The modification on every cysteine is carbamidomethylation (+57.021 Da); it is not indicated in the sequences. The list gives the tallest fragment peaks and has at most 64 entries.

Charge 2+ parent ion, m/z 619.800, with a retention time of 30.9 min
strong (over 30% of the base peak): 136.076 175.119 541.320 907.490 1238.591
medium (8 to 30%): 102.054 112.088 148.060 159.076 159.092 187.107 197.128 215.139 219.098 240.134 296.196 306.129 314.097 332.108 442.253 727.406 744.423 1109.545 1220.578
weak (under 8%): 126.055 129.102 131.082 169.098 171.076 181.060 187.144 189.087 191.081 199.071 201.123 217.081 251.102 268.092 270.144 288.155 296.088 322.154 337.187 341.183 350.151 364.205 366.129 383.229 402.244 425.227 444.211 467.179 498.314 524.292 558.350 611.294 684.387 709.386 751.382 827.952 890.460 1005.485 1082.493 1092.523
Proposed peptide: ESDYWVQRR (prob. 99%)
Mods: none
Molecular formula: C54H79N17O17
Matched intensity: 64%
Backbone bonds with an ion: 6 of 8
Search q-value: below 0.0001
Annotation: [(907.490, "y6"), (1238.591, "precursor"), (136.076, "imm Y"), (175.119, "y1"), (541.320, "y4-NH3"), (727.406, "y5-NH3"), (159.092, "imm W"), (442.253, "y3-NH3"), (1109.545, "y8"), (102.054, "a1"), (112.088, "imm R-NH3"), (314.097, "b3-H2O"), (744.423, "y5"), (332.108, "b3"), (189.087, "a2"), (611.294, "precursor-NH3++"), (199.071, "b2-H2O"), (890.460, "y6-NH3"), (1005.485, "y7-NH3"), (350.151, "int YW"), (364.205, "y5-NH3++"), (1092.523, "y8-NH3"), (558.350, "y4"), (366.129, "int SDY"), (217.081, "b2"), (322.154, "int YW-CO")]

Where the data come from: Experimental condition: material: cell pellet. The enzyme used for digestion was trypsin. Data acquired on Q Exactive.